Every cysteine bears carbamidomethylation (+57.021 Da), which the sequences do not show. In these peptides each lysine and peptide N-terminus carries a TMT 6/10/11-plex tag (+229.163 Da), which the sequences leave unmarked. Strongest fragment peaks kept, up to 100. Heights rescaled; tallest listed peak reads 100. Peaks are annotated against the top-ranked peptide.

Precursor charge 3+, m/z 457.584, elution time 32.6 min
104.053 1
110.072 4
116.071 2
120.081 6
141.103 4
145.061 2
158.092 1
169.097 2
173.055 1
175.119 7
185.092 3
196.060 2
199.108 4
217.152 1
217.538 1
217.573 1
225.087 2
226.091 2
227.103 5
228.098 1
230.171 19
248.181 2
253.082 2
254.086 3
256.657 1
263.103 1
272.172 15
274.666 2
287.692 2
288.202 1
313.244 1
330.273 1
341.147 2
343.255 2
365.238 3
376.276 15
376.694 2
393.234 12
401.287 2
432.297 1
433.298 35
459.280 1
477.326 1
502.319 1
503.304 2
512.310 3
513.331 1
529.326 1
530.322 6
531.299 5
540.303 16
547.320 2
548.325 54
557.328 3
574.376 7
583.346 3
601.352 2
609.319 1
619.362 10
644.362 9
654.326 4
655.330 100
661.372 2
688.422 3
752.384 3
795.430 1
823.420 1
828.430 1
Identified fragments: 120.081 immonium F; 141.103 internal PA-CO; 145.061 internal N[Deamidated]G-CO; 169.097 internal PA; 173.055 internal N[Deamidated]G; 217.152 y2++; 230.171 whole tag; 263.103 internal FD; 274.666 y3++; 341.147 internal PAN[Deamidated]G; 365.238 a1; 376.276 y1; 393.234 b1; 433.298 y2; 512.310 a2; 531.299 y3-NH3; 540.303 b2; 548.325 y3; 601.352 y4-H2O; 619.362 y4; 655.330 b3; 752.384 b4; 795.430 a5; 823.420 b5
Likeliest peptide: YFDPAN[Deamidated]GK, probability 99%
Modified residues: deamidation on N6 | Elemental formula: C58[13C]8H97N11[15N]2O18 | Calculated monoisotopic mass: 1369.7284 Da | Bond coverage: 7 of 7 | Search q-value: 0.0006 | Species: Rattus norvegicus | Precursor neutral mass: 1369.730 Da

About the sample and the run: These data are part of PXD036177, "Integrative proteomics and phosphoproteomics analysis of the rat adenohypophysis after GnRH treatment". This sample is of Rattus norvegicus origin. Recorded for this sample: material: adenohypophysis; multiplexed conditions: negative control and GnRH (gonadorelin) treated. The enzyme used for digestion was trypsin. Run on Q Exactive HF, fragmented with HCD.